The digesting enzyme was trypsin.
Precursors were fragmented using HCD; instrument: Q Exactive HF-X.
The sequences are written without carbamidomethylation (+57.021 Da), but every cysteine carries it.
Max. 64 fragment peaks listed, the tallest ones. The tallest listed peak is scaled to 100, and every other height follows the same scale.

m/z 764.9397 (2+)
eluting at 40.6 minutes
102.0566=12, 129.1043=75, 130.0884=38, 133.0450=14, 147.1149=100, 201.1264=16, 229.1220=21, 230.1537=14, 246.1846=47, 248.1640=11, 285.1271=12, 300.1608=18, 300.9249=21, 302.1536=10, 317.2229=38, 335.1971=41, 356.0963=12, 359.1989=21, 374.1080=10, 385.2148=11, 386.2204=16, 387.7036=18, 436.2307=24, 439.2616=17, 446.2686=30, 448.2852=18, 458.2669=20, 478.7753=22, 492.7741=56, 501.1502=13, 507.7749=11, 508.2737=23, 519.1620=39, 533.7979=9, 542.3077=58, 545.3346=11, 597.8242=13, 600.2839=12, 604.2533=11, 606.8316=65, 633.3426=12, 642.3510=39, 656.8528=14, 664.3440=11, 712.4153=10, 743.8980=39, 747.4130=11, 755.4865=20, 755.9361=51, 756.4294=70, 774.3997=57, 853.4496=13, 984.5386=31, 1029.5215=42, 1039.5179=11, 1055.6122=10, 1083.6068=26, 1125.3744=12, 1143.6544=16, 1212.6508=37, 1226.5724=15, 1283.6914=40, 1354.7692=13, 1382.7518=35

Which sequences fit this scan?
QTRPYQPLVEAVK - near certain

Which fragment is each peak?
E immonium: 102.0566
y1-H2O: 129.1043
y1-NH3: 130.0884
y1: 147.1149
int VE-CO: 201.1264
int VE: 229.1220
y2: 246.1846
int VEA: 300.1608
y3: 317.2229
b3: 386.2204
b6 2+: 387.7036
b7 2+: 436.2307
int PLVE: 439.2616
y4: 446.2686
b8 2+: 492.7741
b9-NH3 2+: 533.7979
b9 2+: 542.3077
y5: 545.3346
b10-H2O 2+: 597.8242
b10 2+: 606.8316
b11-H2O 2+: 633.3426
b11 2+: 642.3510
precursor-H2O 2+: 755.9361
precursor-NH3 2+: 756.4294
b6: 774.3997
b7-H2O: 853.4496
b8: 984.5386
a9: 1055.6122
b9: 1083.6068
y10: 1143.6544
b10: 1212.6508
b11: 1283.6914
a12: 1354.7692
b12: 1382.7518

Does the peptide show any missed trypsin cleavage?
None present.